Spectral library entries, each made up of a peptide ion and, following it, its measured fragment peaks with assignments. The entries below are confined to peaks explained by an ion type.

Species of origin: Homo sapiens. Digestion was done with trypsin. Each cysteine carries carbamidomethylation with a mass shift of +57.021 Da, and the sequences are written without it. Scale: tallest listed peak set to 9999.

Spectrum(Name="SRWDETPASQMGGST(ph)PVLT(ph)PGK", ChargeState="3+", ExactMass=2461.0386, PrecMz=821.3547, peaks=[(347.684, 659, "y6++"), (482.205, 2462, "y4"), (486.717, 782, "y8++"), (497.303, 726, "y5-H3PO4"), (507.229, 568, "b9-NH3++"), (515.232, 540, "internal-PASQM"), (545.255, 512, "b4"), (558.742, 593, "y10++"), (595.277, 400, "y5"), (652.770, 607, "y12++"), (664.792, 523, "b12-H2O++"), (673.790, 1056, "b12++"), (674.290, 1080, "b5"), (707.800, 596, "y13-H2O++"), (775.343, 754, "b6"), (791.405, 1098, "y7"), (836.320, 474, "b15++"), (844.362, 1241, "y16++"), (925.885, 484, "b17-NH3++"), (943.422, 1603, "b8"), (972.421, 424, "y8"), (981.931, 954, "b18-H2O++"), (1032.448, 807, "b19-H3PO4++"), (1059.440, 575, "y9"), (1140.512, 2697, "b10-H2O"), (1158.519, 2500, "b10"), (1173.501, 3364, "y11"), (1289.560, 3552, "b11"), (1304.554, 446, "y12"), (1867.769, 1396, "b17"), (2462.053, 9999, "precursor")])
Probability correct: 0.95